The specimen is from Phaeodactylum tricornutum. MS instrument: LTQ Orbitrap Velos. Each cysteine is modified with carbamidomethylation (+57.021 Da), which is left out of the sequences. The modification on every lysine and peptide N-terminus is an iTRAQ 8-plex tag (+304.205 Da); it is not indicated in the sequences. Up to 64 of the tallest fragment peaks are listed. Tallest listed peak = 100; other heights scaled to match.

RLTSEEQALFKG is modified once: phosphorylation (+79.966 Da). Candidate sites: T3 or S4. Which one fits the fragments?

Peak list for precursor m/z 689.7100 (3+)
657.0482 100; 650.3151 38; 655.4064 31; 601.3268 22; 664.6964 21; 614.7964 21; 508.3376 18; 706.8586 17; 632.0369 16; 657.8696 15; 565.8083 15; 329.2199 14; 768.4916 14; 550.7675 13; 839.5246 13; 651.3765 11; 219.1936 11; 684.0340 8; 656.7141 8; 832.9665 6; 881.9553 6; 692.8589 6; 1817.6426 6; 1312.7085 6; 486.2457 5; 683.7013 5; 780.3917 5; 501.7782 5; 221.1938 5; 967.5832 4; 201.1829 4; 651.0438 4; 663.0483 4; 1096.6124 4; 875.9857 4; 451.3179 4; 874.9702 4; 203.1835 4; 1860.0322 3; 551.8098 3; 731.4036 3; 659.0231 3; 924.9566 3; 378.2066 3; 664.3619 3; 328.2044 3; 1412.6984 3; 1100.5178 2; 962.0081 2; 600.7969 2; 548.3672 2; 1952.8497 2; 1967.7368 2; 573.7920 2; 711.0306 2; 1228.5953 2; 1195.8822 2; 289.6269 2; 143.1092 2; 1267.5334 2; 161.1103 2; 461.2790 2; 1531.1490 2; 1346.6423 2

T3 carries the modification: RLT(ph)SEEQALFKG. The assignment to T3 agrees with b3^2 at 378.2066 and y9 at 1312.7085, while the assignment to S4 does not.

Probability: 98%
Marked peaks: {"508.3376": "y2", "655.4064": "y3", "328.2044": "y3^2", "768.4916": "y4", "839.5246": "y5", "967.5832": "y6", "1096.6124": "y7", "1312.7085": "y9", "378.2066": "b3^2", "486.2457": "b5^2", "1100.5178": "b6", "550.7675": "b6^2", "1228.5953": "b7", "614.7964": "b7^2", "650.3151": "b8^2", "1412.6984": "b9", "706.8586": "b9^2", "780.3917": "b10^2", "329.2199": "b3-98^2", "501.7782": "b6-98^2", "565.8083": "b7-98^2", "601.3268": "b8-98^2", "657.8696": "b9-98^2", "731.4036": "b10-98^2", "657.0482": "precursor-98^3", "683.7013": "precursor-18^3", "684.0340": "precursor-17^3"}